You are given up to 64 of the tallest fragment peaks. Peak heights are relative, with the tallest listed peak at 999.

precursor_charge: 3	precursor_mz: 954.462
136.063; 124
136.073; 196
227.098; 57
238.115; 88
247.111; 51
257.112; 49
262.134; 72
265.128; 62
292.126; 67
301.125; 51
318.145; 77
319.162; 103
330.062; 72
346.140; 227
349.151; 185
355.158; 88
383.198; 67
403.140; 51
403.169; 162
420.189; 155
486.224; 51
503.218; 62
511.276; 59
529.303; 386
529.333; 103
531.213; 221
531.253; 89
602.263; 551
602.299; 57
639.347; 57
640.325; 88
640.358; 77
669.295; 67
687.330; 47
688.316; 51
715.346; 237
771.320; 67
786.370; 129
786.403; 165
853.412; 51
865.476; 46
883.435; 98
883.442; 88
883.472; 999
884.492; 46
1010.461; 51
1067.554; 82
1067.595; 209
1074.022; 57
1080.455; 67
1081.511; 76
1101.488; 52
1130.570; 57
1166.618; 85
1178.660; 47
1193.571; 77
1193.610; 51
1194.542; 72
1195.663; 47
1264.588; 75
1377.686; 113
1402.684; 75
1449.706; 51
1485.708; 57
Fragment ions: 319.162 y3 | 529.303 y5 | 786.403 y7 | 883.442 y8 | 1067.554 y10 | 1074.022 y19 2+ | 1130.570 y20 2+ | 346.140 b3 | 531.213 b5 | 602.263 b6 | 715.346 b7 | 786.370 b8 | 639.347 y6-H2O | 640.325 y6-NH3 | 318.145 a3 | 349.151 YGQ internal | 420.189 AYGQ internal | 136.073 Y immonium
Suggested sequence: [-17.0265]-QAYGQALAMYHGQTYQIAPEQPLGDK, very likely
Modified residues: cyclisation to pyroglutamate on the N-terminus
Molecular formula: C128H189N33O40S
Calculated monoisotopic mass: 2860.3490 Da
Source protein: Intermembrane phospholipid transport system binding protein MlaC (mlaC, P0ADV7)
Position in protein: 103-128
Protein's organism: Escherichia coli
Residues whose order the peaks leave open: Q1-Y3, G4-Q5, M9-Q16, I17-A18, E20-Q21, P22-L23, G24-K26

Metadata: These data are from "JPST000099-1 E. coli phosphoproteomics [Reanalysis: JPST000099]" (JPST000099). In terms of species, the sample is from Escherichia coli. The sample: extract: phosphopeptide enrichment. Proteolytic enzyme: trypsin. Note that the instrument was TripleTOF 5600.